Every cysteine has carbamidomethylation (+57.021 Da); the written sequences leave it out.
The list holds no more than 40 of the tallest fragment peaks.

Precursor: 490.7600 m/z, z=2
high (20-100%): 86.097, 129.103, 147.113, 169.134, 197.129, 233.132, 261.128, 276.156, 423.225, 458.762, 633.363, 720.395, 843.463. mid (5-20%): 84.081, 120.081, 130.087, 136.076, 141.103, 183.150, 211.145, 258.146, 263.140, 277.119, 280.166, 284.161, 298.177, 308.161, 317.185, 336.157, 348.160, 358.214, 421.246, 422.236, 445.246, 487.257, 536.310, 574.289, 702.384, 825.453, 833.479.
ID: M(+15.99)LSPIFEK (very high, 99%)
PTMs: oxidation on M1
Chemical formula: C45H73N9O13S
Mass error: +0.6 ppm
Intensity explained: 82%
Cleavages seen: 7 of 7
Neutral mass: 979.505 Da
Ions assigned:
84.081 immonium K-NH3
86.097 immonium L/I
120.081 immonium F
129.103 y1-H2O
130.087 y1-NH3
147.113 y1
183.150 int(PI-CO)
197.129 b2-CH4SO
211.145 int(PI)
233.132 a2
258.146 y2-H2O
261.128 b2
276.156 y2
277.119 int(FE)
280.166 int(LSP-H2O)
284.161 b3-CH4SO
298.177 int(LSP)
317.185 y5(2+)
348.160 b3
358.214 int(PIF)
423.225 y3
445.246 int(SPIF)
458.762 p-CH4SO(2+)
487.257 int(PIFE)
536.310 y4
633.363 y5
702.384 y6-H2O
720.395 y6
833.479 y7

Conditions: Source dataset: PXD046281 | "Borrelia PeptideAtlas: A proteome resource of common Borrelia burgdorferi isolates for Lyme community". Origin (species): Borreliella burgdorferi. Conditions of this sample: run type: fraction series; strain: B31-5A4; extract: total proteome, high pH reversed-phase fractionation; fraction: fraction 5.